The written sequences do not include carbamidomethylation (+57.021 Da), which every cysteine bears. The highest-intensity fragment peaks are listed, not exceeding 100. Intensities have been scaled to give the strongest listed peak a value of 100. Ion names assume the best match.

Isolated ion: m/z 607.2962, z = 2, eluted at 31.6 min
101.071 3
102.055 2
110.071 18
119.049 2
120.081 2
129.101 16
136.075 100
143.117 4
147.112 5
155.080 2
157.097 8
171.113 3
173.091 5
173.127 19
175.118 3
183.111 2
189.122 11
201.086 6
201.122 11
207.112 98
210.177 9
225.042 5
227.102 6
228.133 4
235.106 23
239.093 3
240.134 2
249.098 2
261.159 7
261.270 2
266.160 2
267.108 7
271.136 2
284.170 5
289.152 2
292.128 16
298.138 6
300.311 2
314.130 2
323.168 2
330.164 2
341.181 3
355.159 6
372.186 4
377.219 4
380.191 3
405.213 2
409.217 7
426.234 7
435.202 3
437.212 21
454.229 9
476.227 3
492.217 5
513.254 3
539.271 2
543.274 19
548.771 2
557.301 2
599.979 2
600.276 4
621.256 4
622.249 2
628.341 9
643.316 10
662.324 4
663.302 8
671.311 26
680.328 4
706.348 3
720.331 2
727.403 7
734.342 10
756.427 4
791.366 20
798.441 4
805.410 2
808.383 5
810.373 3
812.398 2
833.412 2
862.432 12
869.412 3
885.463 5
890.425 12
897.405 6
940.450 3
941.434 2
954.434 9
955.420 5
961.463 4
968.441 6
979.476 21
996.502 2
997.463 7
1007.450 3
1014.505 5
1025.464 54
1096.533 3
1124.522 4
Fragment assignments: 102.06 Imm-E, 110.07 Imm-H, 129.10 GV-CO internal, 136.08 Imm-Y, 157.10 GV internal, 171.11 y2-H2O, 173.09 EA-CO internal, 189.12 y2, 201.09 EA internal, 207.11 a2, 227.10 PE internal, 228.13 y3-H2O, 235.11 b2, 249.10 EH-H2O internal, 267.11 EH internal, 292.13 b3, 298.14 PEA internal, 355.16 PEAG internal, 377.22 a4, 380.19 IEH internal, 405.21 b4, 437.21 GIEH internal, 454.23 PEAGV internal, 543.27 y6, 643.32 a6, 662.32 y7-H2O, 671.31 b6, 680.33 y7, 791.37 y8-H2O, 869.41 a8, 897.41 b8, 940.45 a9, 961.46 y10-H2O, 968.44 b9, 979.48 y10, 997.46 a10, 1007.45 b10-H2O, 1025.46 b10, 1096.53 a11, 1124.52 b11
Proposed peptide: AYGIEHPEAGVA
Confidence in the match: 99%
Share of listed intensity explained: 68% | Backbone bonds with an ion: 9 of 11 | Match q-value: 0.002 | Observed mass: 1212.578 Da | Peptide ends: one end was not made by the enzyme

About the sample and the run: The digesting enzyme was trypsin. The instrument in this experiment was Q Exactive HF-X.